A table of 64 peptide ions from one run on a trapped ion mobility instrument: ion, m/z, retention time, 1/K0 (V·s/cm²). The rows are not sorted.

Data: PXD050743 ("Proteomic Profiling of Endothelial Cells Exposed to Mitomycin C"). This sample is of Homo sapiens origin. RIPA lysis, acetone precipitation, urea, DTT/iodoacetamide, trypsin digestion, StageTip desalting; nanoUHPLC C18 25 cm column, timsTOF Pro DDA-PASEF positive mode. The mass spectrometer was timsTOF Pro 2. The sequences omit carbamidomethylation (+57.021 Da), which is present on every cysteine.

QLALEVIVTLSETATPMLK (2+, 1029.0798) RT 63.4 min; 1/K0 = 1.324
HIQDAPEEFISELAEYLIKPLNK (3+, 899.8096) RT 63.9 min; 1/K0 = 1.149
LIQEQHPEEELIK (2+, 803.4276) RT 20.2 min; 1/K0 = 1.092
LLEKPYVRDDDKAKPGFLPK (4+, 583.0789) RT 20.6 min; 1/K0 = 0.933
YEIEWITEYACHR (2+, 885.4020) RT 43.7 min; 1/K0 = 1.125
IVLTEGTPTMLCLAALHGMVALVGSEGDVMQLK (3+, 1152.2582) RT 63.1 min; 1/K0 = 1.365
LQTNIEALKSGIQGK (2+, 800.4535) RT 25.2 min; 1/K0 = 1.116
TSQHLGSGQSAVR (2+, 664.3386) RT 6.9 min; 1/K0 = 0.977
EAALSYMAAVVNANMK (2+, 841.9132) RT 52.5 min; 1/K0 = 1.176
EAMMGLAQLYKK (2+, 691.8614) RT 29.4 min; 1/K0 = 1.053
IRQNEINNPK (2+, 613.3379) RT 7.0 min; 1/K0 = 0.947
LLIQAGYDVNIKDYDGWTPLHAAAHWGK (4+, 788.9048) RT 51.8 min; 1/K0 = 1.037
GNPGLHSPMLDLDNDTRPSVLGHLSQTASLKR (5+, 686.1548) RT 39.9 min; 1/K0 = 0.932
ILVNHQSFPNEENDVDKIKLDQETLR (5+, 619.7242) RT 31.9 min; 1/K0 = 0.904
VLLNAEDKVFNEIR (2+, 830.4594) RT 37.0 min; 1/K0 = 1.125
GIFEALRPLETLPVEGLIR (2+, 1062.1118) RT 61.6 min; 1/K0 = 1.273
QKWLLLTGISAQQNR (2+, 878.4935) RT 40.4 min; 1/K0 = 1.105
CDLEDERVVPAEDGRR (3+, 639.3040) RT 14.3 min; 1/K0 = 0.907
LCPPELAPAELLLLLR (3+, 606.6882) RT 64.0 min; 1/K0 = 0.916
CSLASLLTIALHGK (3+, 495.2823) RT 57.7 min; 1/K0 = 0.834
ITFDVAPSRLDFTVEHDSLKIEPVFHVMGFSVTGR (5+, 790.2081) RT 58.8 min; 1/K0 = 1.035
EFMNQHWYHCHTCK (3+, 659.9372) RT 13.1 min; 1/K0 = 0.886
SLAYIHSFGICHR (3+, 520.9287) RT 25.5 min; 1/K0 = 0.792
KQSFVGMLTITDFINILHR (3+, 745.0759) RT 61.7 min; 1/K0 = 1.028
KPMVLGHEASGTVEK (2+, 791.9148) RT 10.0 min; 1/K0 = 1.083
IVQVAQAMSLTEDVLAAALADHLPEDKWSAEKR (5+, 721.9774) RT 62.3 min; 1/K0 = 0.979
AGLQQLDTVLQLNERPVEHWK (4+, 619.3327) RT 46.8 min; 1/K0 = 0.853
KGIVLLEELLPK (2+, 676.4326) RT 55.4 min; 1/K0 = 1.007
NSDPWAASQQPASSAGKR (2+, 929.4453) RT 11.9 min; 1/K0 = 1.132
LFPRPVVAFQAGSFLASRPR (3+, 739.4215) RT 48.4 min; 1/K0 = 1.097
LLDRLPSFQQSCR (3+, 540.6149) RT 30.1 min; 1/K0 = 0.776
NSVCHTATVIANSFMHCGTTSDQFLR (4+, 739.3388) RT 46.6 min; 1/K0 = 0.966
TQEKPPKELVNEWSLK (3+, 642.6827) RT 25.6 min; 1/K0 = 0.933
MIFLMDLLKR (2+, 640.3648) RT 57.9 min; 1/K0 = 0.986
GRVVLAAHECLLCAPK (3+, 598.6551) RT 22.7 min; 1/K0 = 0.936
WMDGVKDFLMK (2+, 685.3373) RT 46.3 min; 1/K0 = 0.981
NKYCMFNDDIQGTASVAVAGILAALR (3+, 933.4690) RT 62.7 min; 1/K0 = 1.176
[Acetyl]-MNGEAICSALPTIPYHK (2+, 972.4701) RT 48.3 min; 1/K0 = 1.207
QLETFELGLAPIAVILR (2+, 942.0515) RT 63.5 min; 1/K0 = 1.159
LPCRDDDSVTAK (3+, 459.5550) RT 8.3 min; 1/K0 = 0.753
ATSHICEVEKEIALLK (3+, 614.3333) RT 35.6 min; 1/K0 = 0.928
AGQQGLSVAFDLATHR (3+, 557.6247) RT 37.6 min; 1/K0 = 0.873
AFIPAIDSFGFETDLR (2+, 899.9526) RT 59.6 min; 1/K0 = 1.133
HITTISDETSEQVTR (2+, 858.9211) RT 13.9 min; 1/K0 = 1.073
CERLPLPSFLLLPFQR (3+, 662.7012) RT 62.0 min; 1/K0 = 0.827
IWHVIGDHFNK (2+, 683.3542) RT 16.9 min; 1/K0 = 0.973
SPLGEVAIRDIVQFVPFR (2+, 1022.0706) RT 61.5 min; 1/K0 = 1.280
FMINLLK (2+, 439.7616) RT 46.0 min; 1/K0 = 0.792
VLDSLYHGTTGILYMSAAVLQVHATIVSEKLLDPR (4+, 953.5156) RT 62.3 min; 1/K0 = 1.207
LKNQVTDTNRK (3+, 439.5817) RT 5.8 min; 1/K0 = 0.737
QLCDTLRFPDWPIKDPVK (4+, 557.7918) RT 49.6 min; 1/K0 = 0.912
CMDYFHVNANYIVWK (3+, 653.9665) RT 49.5 min; 1/K0 = 0.894
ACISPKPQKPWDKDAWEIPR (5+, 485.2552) RT 28.0 min; 1/K0 = 0.852
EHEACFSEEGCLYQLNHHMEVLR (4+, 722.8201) RT 34.1 min; 1/K0 = 0.963
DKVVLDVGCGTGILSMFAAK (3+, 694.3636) RT 58.3 min; 1/K0 = 0.971
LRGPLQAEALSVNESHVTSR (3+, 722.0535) RT 24.0 min; 1/K0 = 1.007
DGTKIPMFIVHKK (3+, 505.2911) RT 22.2 min; 1/K0 = 0.819
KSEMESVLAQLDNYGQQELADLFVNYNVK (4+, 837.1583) RT 62.8 min; 1/K0 = 1.054
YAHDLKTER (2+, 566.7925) RT 6.4 min; 1/K0 = 0.905
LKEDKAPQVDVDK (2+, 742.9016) RT 9.5 min; 1/K0 = 1.004
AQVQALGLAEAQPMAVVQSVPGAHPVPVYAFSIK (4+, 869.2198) RT 58.5 min; 1/K0 = 1.121
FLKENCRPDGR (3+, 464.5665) RT 7.6 min; 1/K0 = 0.788
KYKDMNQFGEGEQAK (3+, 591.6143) RT 9.3 min; 1/K0 = 0.863
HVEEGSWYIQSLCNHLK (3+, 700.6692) RT 35.4 min; 1/K0 = 0.959